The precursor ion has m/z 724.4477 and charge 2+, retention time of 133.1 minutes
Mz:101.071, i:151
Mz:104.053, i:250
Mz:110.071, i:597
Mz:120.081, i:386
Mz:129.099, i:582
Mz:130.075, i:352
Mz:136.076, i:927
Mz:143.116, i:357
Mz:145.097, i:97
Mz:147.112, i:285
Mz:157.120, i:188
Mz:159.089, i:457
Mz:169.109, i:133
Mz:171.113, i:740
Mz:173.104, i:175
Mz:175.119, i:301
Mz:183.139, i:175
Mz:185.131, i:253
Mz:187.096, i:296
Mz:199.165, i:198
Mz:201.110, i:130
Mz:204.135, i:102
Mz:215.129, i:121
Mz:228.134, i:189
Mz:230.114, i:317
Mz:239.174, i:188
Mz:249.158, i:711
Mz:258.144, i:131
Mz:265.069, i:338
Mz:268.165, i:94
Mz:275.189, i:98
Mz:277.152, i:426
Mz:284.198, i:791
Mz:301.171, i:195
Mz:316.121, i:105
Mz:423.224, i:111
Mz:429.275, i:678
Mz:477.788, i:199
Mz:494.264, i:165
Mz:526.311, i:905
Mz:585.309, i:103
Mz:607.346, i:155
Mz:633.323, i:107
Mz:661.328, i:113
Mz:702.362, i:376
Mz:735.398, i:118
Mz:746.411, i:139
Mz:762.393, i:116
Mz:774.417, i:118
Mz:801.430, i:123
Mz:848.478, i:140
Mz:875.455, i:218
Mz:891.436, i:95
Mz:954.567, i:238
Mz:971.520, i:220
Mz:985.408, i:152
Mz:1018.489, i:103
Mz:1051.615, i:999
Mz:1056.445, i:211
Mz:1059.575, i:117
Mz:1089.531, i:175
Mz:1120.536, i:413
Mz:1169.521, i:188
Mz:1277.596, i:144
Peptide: AVILPPEVAIGALGK
Certainty: 0.90
Calculated mass: 1446.8810 Da
Precursor mass error: -0.1 ppm
Share of listed intensity explained: 28%
Bond coverage: 6 of 14
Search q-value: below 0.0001
Protein match: Dihydrolipoamide acetyltransferase component of pyruvate dehydrogenase complex (DBT, A0A8V1A234)
Position in protein: 481-495
Precursor neutral mass: 1446.881 Da
Order not shown by the fragments: A1-V2, P6-L13
Ions assigned: 147.112 y1 | 204.135 y2 | 954.567 y10 | 477.788 y10^2 | 1051.615 y11 | 526.311 y11^2 | 171.113 b2 | 284.198 b3 | 143.116 a2 | 423.224 int(PPEV) | 494.264 int(PPEVA) | 607.346 int(PPEVAI)

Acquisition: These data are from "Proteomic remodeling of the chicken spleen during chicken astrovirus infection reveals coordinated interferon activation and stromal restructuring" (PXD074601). The sample is from Gallus gallus. Experimental condition: strain: specific-pathogen-free White Leghorn; material: spleen; time: 4 days post-infection. The proteins had been digested by trypsin. The measurements were made on Q Exactive.